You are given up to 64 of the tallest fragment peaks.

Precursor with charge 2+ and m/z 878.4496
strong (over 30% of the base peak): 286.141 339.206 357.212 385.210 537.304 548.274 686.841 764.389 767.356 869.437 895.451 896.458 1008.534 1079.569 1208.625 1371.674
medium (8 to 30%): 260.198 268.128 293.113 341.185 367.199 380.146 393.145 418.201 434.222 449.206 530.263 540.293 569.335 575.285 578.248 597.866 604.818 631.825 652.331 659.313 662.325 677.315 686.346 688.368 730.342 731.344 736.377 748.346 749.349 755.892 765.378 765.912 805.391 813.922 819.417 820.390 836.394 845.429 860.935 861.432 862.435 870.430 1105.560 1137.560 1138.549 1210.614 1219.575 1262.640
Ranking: {"EVGVYEALKDDSW(kyn)LK": 0.85}
Mods: oxidation to kynurenine on W13
Elemental formula: C79H122N18O27
Matched intensity: 72%
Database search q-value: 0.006
From protein: Malate dehydrogenase, cytoplasmic (MDH1, P40925)
Organism: Homo sapiens
Residues the ladder does not order: S12-W13
Ions assigned: {"869.437": "prec-H2O++", "764.389": "y13++", "767.356": "y6+", "1079.569": "y9+", "385.210": "b4+", "1371.674": "y11+", "357.212": "a4+", "896.458": "y7+ 13C", "895.451": "y7+", "537.304": "y4+", "1008.534": "y8+", "1208.625": "y10+", "286.141": "b3+", "548.274": "b5+", "749.349": "y6-H2O+", "367.199": "b4-H2O+", "677.315": "b6+", "652.331": "y5+", "659.313": "b6-H2O+", "293.113": "int YE", "686.346": "y11++", "260.198": "y2+", "748.346": "b7+", "604.818": "y10++", "1219.575": "b11+", "540.293": "y9++", "813.922": "y14++", "861.432": "b8+", "805.391": "b14++", "268.128": "b3-H2O+", "449.206": "int GVYE", "530.263": "b5-H2O+", "730.342": "b7-H2O+"}

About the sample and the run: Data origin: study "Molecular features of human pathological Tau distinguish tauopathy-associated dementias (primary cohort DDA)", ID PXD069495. Taxon: Homo sapiens. Conditions of this sample: material: cerebral cortex; clinical group: chronic traumatic encephalopathy; extract: sarkosyl-insoluble fraction. The digestion used trypsin. Mass spectrometer: timsTOF Pro.